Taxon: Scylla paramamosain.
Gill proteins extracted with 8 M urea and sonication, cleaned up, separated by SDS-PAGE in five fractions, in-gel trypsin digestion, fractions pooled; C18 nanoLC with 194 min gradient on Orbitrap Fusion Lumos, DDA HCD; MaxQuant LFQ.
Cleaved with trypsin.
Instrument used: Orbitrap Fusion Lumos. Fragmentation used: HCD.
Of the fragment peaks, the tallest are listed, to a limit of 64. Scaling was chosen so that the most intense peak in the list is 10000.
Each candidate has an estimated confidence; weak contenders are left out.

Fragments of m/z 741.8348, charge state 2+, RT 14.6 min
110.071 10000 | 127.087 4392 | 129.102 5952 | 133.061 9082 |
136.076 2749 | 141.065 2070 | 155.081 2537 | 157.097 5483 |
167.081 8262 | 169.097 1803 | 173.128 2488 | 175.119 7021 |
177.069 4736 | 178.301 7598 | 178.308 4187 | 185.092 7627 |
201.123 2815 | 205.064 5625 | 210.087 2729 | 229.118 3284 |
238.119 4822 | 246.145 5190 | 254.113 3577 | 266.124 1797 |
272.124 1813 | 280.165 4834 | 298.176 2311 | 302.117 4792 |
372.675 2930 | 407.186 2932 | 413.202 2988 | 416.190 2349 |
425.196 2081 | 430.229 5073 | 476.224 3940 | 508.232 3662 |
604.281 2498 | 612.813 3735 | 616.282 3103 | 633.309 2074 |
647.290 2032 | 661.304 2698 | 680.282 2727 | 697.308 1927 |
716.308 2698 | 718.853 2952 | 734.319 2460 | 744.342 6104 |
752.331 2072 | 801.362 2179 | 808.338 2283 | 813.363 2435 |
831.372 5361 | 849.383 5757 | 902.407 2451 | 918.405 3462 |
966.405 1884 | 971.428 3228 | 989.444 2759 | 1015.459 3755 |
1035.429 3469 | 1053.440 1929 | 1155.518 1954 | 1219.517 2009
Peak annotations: immonium H = 110.071, y1 = 133.061, b2-CH4SO = 141.065, a2 = 177.069, b2 = 205.064, y2-NH3 = 229.118, b3-CH4SO = 238.119, y2 = 246.145, internal-SPS-H2O = 254.113, internal-SPS = 272.124, internal-PSL-H2O = 280.165, internal-PSL = 298.176, b3 = 302.117, y4-NH3 = 413.202, y4 = 430.229, internal-PPSGH = 476.224, internal-PPSGHQ = 604.281, b7-CH4SO = 616.282, b7 = 680.282, b8-CH4SO = 744.342, b9-CH4SO = 801.362, b8 = 808.338, b10-CH4SO = 902.407, b10 = 966.405, b11-CH4SO = 989.444, b11-H2O = 1035.429, b11 = 1053.440, b13-H2O = 1219.517
Possible identities:
1. M(ox)GPPSGHQGTSPSLN [99%]
Mods: oxidation on M1
Theoretical neutral mass: 1481.6569 Da
Precursor mass error: -1.2 ppm
Explained intensity: 45%
Observed mass: 1481.655 Da
Cleavage: one end was not made by the enzyme
Order not fixed by the main ion series: M1-G2, P4-H7, G9-T10, P12-S13